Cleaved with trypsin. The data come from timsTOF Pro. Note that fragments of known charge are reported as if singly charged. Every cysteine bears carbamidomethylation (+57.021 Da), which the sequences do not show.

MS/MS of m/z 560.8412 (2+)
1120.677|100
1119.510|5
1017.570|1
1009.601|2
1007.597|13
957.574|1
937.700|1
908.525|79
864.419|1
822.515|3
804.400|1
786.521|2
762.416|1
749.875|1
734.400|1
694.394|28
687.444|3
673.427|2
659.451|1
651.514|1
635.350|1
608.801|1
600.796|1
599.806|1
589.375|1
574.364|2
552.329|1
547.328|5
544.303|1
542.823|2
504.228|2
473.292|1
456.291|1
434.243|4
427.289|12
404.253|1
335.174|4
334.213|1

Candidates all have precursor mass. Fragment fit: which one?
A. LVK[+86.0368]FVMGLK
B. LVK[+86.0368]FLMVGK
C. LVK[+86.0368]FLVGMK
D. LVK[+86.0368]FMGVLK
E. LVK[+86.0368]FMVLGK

C, namely LVK[+86.0368]FLVGMK. Ion matches (b and y): 7 for A, 8 for B, 10 for C, 7 for D and 6 for E.

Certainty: 90%
Peak annotations: 335.174 y3 +GMK; 434.243 y4 +V; 547.328 y5 +L; 694.394 y6 +F; 908.525 y7 +K[+86.0368]; 1007.597 y8 +V; 427.289 b3 +LVK[+86.0368]; 574.364 b4 +F; 687.444 b5 +L; 786.521 b6 +V; 659.451 a5; 552.329 precursor-NH3(2+); 1120.677 precursor